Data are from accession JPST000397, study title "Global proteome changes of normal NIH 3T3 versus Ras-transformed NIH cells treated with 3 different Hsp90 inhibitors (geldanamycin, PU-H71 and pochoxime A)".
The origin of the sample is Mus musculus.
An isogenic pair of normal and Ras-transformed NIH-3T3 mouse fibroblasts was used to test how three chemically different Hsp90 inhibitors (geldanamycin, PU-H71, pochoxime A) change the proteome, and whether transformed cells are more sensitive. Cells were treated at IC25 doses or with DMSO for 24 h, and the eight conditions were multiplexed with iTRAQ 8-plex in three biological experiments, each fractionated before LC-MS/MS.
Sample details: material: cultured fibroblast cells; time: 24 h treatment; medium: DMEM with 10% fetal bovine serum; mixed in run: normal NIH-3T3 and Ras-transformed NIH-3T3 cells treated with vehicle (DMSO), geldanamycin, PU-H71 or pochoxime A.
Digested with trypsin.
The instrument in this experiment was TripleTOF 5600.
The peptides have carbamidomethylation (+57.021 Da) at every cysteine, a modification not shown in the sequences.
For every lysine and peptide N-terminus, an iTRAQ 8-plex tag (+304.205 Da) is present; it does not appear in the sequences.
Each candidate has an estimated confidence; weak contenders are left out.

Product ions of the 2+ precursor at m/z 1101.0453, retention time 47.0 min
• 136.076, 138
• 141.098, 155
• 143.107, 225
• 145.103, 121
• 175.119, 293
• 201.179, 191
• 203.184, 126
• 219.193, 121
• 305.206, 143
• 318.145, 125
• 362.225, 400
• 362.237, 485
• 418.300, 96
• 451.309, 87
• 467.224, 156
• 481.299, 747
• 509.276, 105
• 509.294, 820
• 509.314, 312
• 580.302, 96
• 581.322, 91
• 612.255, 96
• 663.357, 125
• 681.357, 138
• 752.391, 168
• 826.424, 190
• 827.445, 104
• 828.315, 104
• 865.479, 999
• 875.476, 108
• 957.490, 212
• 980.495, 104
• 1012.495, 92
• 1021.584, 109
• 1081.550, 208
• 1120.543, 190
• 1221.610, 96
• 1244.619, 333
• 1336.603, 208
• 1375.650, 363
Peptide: GFPGYMYTDLATIYER
ID confidence: almost certain, 99%
Calculated mass: 2200.0817 Da | Error: -2.6 ppm | Order not shown by the fragments: P3-Y5, Y14-E15
Interpreted peaks: {"immonium Y": 136.076, "y1": 175.119, "internal PGY": 318.145, "b1": 362.237, "y3": 467.224, "a2": 481.299, "b2": 509.294, "y4": 580.302, "y5-H2O": 663.357, "y5": 681.357, "y6": 752.391, "b5": 826.424, "y7": 865.479, "b6": 957.490, "y8": 980.495, "y9": 1081.550, "b7": 1120.543, "b8": 1221.610, "y10": 1244.619, "b9": 1336.603, "y11": 1375.650}